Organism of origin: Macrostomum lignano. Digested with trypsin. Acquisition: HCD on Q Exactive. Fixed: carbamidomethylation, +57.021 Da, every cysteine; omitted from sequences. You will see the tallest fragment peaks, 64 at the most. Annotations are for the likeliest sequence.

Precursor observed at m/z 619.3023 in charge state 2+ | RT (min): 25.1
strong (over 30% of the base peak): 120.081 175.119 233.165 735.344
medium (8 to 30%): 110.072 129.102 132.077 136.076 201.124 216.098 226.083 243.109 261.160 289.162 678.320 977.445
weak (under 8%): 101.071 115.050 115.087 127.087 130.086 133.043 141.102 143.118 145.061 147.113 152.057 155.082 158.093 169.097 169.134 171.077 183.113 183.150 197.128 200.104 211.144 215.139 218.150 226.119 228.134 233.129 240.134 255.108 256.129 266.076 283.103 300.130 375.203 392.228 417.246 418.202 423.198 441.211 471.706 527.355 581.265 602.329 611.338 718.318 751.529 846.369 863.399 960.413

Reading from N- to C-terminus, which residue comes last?
It is arginine (R).

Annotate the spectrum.
m/z 101.071: Imm-Q
m/z 120.081: Imm-F
m/z 127.087: int(GP-CO)
m/z 136.076: Imm-Y
m/z 155.082: int(GP)
m/z 158.093: y1-NH3
m/z 175.119: y1
m/z 228.134: int(IN)
m/z 233.165: a2
m/z 243.109: int(NQ)
m/z 261.160: b2
m/z 289.162: y2
m/z 300.130: int(NQG)
m/z 375.203: b3
m/z 418.202: y3
m/z 423.198: y7-H2O++
m/z 581.265: y4
m/z 678.320: y5
m/z 718.318: y6-NH3
m/z 735.344: y6
m/z 846.369: y7-NH3
m/z 863.399: y7
m/z 960.413: y8-NH3
m/z 977.445: y8

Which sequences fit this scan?
1. FINQGPYENR, probability 99%

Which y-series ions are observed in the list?
y1, y2, y3, y4, y5, y6, y7 and y8.